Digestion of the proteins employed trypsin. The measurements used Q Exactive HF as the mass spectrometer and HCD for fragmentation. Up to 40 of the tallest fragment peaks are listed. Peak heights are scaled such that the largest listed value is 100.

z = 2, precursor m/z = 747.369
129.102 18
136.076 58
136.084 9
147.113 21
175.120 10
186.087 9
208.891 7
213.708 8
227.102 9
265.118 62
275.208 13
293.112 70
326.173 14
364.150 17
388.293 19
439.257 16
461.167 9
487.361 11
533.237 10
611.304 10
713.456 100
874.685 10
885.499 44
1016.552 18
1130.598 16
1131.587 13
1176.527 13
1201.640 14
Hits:
#1 YEANMGDPEVLKK [0.99]
Mods: none
Measured neutral mass: 1492.723 Da
Order taken from the database: Y1-E2, G6-D7, P8-E9
What each peak is:
- y1-H2O, 129.102
- imm(Y), 136.076
- y1, 147.113
- int. AN, 186.087
- int. PE, 227.102
- a2, 265.118
- y2, 275.208
- b2, 293.112
- int. PEV, 326.173
- b3, 364.150
- y3, 388.293
- int. PEVL, 439.257
- b4-NH3, 461.167
- y4, 487.361
- y6, 713.456
- y8, 885.499
- y9, 1016.552
- y10, 1130.598
- y11, 1201.640